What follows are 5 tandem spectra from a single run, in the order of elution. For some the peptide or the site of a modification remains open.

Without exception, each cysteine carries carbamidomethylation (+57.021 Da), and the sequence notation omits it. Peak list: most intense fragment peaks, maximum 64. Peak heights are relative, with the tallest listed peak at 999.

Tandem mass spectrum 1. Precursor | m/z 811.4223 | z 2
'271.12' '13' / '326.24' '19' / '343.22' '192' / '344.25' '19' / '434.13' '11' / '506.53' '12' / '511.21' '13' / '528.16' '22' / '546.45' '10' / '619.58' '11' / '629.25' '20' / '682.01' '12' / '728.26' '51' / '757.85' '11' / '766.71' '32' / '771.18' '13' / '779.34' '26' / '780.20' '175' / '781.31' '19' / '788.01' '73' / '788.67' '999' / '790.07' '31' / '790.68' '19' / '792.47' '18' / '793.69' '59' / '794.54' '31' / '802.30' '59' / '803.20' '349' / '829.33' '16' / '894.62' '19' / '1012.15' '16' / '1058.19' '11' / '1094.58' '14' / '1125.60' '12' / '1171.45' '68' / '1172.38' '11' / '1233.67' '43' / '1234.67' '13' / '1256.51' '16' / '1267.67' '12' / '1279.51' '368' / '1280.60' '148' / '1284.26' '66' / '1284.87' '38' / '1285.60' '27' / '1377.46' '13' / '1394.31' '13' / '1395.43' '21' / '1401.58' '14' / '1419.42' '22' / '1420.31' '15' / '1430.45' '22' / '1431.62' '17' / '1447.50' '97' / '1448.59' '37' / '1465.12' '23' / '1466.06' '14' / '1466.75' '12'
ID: RADGQTVTGGS(fo)ILYR [fairly high]
Elemental formula: C68H112N22O24
Mass error: +5.0 ppm
Intensity explained: 40%
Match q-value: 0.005
Source protein: Large ribosomal subunit protein bL27 (rpmA, A0A2T5IR69)
Peaks accounted for: 343.22 (b3), 528.16 (b5), 728.26 (b7), 802.30 (precursor-H2O++), 803.20 (precursor-NH3++), 1171.45 (b12), 1172.38 (b12 13C), 1279.51 (y12), 1280.60 (y12 13C), 1430.45 (b14-NH3), 1431.62 (b14-NH3 13C), 1447.50 (b14)

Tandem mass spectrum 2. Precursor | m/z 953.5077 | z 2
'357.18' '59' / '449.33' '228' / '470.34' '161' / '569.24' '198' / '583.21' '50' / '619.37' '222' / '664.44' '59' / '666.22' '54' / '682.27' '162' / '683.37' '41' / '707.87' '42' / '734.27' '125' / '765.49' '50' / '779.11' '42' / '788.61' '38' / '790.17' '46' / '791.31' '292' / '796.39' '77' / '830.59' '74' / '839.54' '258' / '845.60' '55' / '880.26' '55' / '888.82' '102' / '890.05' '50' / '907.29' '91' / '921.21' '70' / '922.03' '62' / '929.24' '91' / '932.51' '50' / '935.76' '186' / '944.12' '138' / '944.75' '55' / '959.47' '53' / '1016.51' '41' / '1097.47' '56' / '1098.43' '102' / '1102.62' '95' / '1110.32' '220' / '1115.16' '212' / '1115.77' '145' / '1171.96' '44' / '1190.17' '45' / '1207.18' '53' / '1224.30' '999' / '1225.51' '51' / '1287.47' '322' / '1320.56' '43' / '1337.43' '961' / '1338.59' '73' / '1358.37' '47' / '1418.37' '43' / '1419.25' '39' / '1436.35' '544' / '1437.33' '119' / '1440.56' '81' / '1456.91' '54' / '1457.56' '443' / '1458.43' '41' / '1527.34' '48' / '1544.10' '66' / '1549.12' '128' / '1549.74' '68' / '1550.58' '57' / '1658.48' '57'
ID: IDKIVINM(diox)GVGDAVSNTK [fairly high]
Elemental formula: C80H140N22O29S
Mass error: +6.9 ppm
Intensity explained: 75%
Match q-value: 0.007
Source protein: Large ribosomal subunit protein uL5 (rplE, A0A2T5IP92)
Peaks accounted for: 357.18 (b3), 449.33 (y4), 470.34 (b4), 569.24 (b5), 619.37 (y6), 664.44 (b6-H2O), 682.27 (b6), 683.37 (b6 13C), 734.27 (y7), 779.11 (b7-NH3), 791.31 (y8), 796.39 (b7), 839.54 (y16++), 929.24 (y10-H2O), 944.12 (precursor-H2O++), 959.47 (b8), 1016.51 (b9), 1097.47 (b10-H2O), 1098.43 (b10-NH3), 1110.32 (y11), 1224.30 (y12), 1287.47 (b12), 1320.56 (y13-NH3), 1337.43 (y13), 1338.59 (y13 13C), 1358.37 (b13), 1436.35 (y14), 1437.33 (y14 13C), 1440.56 (b14-NH3), 1457.56 (b14), 1458.43 (b14 13C), 1549.74 (y15), 1550.58 (y15 13C), 1658.48 (b16)

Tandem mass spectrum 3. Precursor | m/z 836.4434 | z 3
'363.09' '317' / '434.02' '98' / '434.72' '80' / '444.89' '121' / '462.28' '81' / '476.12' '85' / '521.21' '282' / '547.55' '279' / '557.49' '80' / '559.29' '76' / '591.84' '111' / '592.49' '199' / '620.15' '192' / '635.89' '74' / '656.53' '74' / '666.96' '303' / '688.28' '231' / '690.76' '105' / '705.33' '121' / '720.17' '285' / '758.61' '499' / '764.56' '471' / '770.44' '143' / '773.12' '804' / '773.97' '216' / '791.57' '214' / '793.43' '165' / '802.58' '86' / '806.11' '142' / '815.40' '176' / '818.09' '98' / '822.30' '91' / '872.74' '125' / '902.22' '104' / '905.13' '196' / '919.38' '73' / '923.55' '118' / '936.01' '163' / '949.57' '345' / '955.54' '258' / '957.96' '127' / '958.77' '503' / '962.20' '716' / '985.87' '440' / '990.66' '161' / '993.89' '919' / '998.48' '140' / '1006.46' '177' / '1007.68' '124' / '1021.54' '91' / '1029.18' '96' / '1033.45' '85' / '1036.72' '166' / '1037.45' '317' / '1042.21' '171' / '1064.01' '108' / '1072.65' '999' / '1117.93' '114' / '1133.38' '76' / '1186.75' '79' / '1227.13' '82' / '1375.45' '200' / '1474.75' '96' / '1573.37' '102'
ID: SNKNIYAQLIDDVAGVTLASAS(fo)TK [low]; else SNKNIYAQLIDDVAGVTLASAST(fo)K [very low]
Source protein: Large ribosomal subunit protein uL18 (rplR, A0A2T5IP88)
Peaks accounted for, taking the likeliest candidate: 363.09 (y3), 434.02 (y4), 521.21 (y5), 688.28 (b12++ or y7-NH3), 705.33 (y7), 720.17 (b6), 764.56 (b14-H2O++), 773.12 (b14++ or b7-H2O), 806.11 (y8), 902.22 (b17++ or b8-NH3), 905.13 (y9), 919.38 (b8), 949.57 (b18-H2O++), 958.77 (b18++), 962.20 (y10), 993.89 (b19++), 1033.45 (y11), 1037.45 (b20++), 1064.01 (b21-H2O++), 1072.65 (b21++), 1375.45 (b12), 1474.75 (b13)

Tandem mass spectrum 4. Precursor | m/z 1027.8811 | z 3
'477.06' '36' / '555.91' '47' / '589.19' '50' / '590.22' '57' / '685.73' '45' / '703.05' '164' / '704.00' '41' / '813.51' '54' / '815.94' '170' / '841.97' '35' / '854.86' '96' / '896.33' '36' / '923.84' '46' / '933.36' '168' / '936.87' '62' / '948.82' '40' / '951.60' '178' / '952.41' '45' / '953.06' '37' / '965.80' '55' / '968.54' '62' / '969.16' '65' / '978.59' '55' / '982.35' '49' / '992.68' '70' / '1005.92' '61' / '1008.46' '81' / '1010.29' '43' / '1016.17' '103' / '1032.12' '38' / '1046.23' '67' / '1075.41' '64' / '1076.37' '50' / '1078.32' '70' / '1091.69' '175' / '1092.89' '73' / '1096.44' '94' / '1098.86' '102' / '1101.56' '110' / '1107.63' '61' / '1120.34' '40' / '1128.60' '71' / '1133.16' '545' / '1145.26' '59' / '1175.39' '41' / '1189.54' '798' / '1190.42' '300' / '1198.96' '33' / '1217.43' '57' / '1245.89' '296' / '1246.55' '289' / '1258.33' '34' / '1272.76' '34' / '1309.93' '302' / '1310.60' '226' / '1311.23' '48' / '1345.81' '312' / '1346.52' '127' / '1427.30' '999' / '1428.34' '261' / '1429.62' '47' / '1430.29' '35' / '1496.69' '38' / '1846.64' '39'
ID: NIYAQLIDDVAGVTLASASTKETEIATGTK at M+1 [medium]; else N(deam)IYAQLIDDVAGVTLASASTKETEIATGTK [very low]
Source protein: Large ribosomal subunit protein uL18 (rplR, A0A2T5IP88)
Peaks accounted for, taking the likeliest candidate: 854.86 (y17++), 933.36 (y19++), 968.54 (y20++), 1128.60 (b10-NH3), 1133.16 (y23++), 1189.54 (y24++), 1245.89 (b24++ or y25++), 1309.93 (y26++), 1345.81 (y27++), 1427.30 (y28++)

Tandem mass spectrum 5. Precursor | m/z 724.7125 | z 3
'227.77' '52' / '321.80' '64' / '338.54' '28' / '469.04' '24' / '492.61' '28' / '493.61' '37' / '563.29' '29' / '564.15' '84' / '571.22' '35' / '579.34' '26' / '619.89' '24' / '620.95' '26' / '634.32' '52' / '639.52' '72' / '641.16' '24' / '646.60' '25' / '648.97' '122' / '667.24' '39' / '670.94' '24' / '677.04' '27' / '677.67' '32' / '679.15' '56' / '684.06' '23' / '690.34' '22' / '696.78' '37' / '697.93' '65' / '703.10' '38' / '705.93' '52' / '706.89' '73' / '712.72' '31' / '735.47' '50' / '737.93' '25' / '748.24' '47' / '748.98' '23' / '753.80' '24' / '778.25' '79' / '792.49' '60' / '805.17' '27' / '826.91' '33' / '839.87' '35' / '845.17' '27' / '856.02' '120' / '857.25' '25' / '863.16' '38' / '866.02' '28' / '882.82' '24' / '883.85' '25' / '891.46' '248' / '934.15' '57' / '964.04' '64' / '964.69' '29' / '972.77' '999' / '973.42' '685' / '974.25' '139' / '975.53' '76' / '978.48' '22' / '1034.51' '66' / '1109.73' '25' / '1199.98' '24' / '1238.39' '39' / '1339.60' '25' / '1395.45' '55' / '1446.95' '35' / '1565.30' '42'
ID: NIYAQLIDDVAGVTLASASTK + a sodium ion in place of a proton (+21.982 Da) (site open) [fairly high]
Source protein: Large ribosomal subunit protein uL18 (rplR, A0A2T5IP88)
Peaks accounted for: 227.77 (b2), 564.15 (y6), 677.04 (y7), 703.10 (b6), 748.24 (b14++), 778.25 (y8), 856.02 (y17++), 883.85 (b17++), 891.46 (y18++), 934.15 (y10), 972.77 (y19++), 1238.39 (b11)

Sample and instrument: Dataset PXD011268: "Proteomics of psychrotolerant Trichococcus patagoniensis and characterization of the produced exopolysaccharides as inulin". Organism(s): Trichococcus patagoniensis. Cells lysed by French press; 40 µg protein run briefly on SDS gel, Coomassie stained, reduced and carbamidomethylated, cut into 4 slices, in-gel trypsin digestion; nanoLC–LTQ-Orbitrap XL MS/MS. Experimental condition: strain: DSM 18806T; material: cells; treatment: growth at 0 °C; extract: French press lysate, in-gel tryptic digest; fraction: gel slice d. Protease for the digest: trypsin. MS2 fragmentation method: CID. The fragment scans are low resolution (about ±0.5 m/z).